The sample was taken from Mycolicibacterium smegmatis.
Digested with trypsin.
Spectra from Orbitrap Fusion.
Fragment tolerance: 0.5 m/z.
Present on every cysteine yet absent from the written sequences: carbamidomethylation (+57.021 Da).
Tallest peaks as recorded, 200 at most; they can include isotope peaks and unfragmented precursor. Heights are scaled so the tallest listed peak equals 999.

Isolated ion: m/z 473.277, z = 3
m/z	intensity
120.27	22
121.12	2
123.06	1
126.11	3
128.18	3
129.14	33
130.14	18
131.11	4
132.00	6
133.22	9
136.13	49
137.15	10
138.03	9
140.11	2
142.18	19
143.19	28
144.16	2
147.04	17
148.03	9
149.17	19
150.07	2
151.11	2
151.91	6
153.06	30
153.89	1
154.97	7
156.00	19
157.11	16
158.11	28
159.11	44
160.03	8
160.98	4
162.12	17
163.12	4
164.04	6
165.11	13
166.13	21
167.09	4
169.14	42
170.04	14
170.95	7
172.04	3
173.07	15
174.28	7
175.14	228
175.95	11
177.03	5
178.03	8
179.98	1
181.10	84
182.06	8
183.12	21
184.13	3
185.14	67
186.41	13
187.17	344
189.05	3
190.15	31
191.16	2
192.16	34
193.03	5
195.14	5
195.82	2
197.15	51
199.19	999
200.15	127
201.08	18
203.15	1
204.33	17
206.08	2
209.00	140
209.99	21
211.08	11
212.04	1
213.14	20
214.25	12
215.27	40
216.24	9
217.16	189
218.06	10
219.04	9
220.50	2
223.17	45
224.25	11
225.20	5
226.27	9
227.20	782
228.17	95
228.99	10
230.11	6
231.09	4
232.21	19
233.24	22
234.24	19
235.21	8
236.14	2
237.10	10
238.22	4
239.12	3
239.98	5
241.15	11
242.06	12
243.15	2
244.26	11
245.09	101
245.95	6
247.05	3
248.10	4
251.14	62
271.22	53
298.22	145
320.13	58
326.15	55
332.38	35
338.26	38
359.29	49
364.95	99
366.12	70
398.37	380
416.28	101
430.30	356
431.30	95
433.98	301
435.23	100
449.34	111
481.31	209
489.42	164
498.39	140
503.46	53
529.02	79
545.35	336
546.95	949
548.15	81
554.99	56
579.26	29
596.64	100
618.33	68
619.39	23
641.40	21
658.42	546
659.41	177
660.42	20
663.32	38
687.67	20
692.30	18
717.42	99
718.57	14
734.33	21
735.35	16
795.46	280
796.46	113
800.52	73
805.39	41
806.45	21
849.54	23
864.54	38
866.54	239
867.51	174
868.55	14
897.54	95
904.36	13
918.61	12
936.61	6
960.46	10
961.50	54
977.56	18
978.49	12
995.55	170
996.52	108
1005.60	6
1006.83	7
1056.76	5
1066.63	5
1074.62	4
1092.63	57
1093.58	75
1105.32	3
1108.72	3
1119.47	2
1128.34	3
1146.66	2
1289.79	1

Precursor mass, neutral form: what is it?
The value is 1416.809 Da, the product of (m/z − 1.00728) and 3.

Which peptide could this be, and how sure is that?
LLVPEAHLDAALR (0.99)

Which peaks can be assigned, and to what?
m/z 199.19: a2
m/z 546.95: y10²⁺
m/z 227.20: b2
m/z 658.42: y6
m/z 398.37: y7²⁺
m/z 430.30: y4
m/z 545.35: y5
m/z 433.98: y8²⁺
m/z 795.46: y7
m/z 866.54: y8
m/z 175.14: y1
m/z 659.41: y6 isotope
m/z 995.55: y9
m/z 489.42: y9-H2O²⁺
m/z 298.22: a3
m/z 498.39: y9²⁺
m/z 796.46: y7 isotope
m/z 996.52: y9 isotope
m/z 596.64: y11²⁺
m/z 364.95: y10³⁺
m/z 431.30: y4 isotope
m/z 1092.63: y10
m/z 271.22: y2-NH3
m/z 359.29: y3
m/z 158.11: y1-NH3
m/z 641.40: y6-NH3

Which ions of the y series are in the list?
y1, y3, y4, y5, y6, y7, y8, y9, y10 and y11.